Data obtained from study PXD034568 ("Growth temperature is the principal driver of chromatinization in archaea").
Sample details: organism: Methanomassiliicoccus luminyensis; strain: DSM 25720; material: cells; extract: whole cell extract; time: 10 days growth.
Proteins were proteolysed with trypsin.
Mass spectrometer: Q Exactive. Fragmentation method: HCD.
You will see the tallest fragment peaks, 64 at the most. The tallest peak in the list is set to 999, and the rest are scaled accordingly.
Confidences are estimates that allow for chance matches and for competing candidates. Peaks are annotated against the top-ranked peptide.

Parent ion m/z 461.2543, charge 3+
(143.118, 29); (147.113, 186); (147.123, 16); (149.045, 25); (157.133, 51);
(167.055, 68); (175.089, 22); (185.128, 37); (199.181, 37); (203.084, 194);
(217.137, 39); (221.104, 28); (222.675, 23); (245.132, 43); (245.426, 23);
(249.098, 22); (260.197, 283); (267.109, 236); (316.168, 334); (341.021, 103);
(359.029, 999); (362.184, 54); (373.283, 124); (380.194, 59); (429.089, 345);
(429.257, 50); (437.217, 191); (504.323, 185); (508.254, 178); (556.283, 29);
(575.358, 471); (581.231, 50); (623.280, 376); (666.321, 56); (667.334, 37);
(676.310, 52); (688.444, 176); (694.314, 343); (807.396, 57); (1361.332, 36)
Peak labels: [(147.113, "y1"), (260.197, "y2"), (373.283, "y3"), (504.323, "y4"), (575.358, "y5"), (688.444, "y6"), (267.109, "b2"), (380.194, "b3"), (437.217, "b4"), (508.254, "b5"), (623.280, "b6"), (694.314, "b7"), (807.396, "b8"), (249.098, "b2-H2O"), (362.184, "b3-H2O"), (676.310, "b7-H2O"), (666.321, "a7"), (157.133, "int. AL-CO"), (175.089, "int. AM-CO"), (185.128, "int. AL"), (203.084, "int. AM"), (217.137, "int. MI-CO"), (245.132, "int. MI"), (316.168, "int. LAM"), (429.257, "int. LAMI")]
First choice: HEIGADALAMIIK
Probability correct: 99%
Mass error: -1.8 ppm | Intensity explained: 67% | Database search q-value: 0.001 | Order not fixed by the main ion series: H1-E2